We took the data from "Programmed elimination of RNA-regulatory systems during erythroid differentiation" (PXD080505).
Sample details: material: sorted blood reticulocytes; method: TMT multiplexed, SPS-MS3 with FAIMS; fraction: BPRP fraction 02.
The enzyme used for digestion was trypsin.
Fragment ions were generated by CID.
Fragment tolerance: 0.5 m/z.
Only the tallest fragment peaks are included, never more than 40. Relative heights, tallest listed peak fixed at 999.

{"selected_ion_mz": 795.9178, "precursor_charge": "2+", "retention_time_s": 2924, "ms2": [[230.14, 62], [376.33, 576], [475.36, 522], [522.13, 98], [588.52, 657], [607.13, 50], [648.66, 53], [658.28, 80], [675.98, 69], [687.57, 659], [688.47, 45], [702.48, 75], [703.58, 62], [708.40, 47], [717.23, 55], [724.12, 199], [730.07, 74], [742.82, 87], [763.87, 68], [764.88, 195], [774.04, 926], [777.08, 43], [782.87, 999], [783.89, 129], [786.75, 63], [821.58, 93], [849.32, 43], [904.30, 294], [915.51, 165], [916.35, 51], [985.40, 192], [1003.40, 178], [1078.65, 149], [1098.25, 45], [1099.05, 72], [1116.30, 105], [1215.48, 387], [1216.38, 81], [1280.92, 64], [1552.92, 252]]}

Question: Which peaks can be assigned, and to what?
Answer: 376.33 [y1], 475.36 [y2], 588.52 [y3], 658.28 [b5-H2O], 675.98 [b5], 687.57 [y4], 688.47 [y4 iso1], 786.75 [precursor-H2O++], 904.30 [b7], 915.51 [y6], 916.35 [y6 iso1], 985.40 [b8-H2O], 1003.40 [b8], 1078.65 [y7], 1116.30 [b9], 1215.48 [b10], 1216.38 [b10 iso1], 1280.92 [y9]

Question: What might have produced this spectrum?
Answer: YM(+15.99)DSYDIVLVK(+229.16)
ID confidence: 0.99

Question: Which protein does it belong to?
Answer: Cytosolic 5'-nucleotidase 3A (Nt5c3a, Q9D020, Mus musculus), residues 306 to 316.

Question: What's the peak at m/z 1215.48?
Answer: m/z 1215.48 is assigned as b10, that is, the first 10 residues (YMDSYDIVLV), charge 1+.

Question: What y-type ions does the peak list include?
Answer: y1, y2, y3, y4, y6, y7 and y9.

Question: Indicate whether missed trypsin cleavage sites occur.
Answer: None present.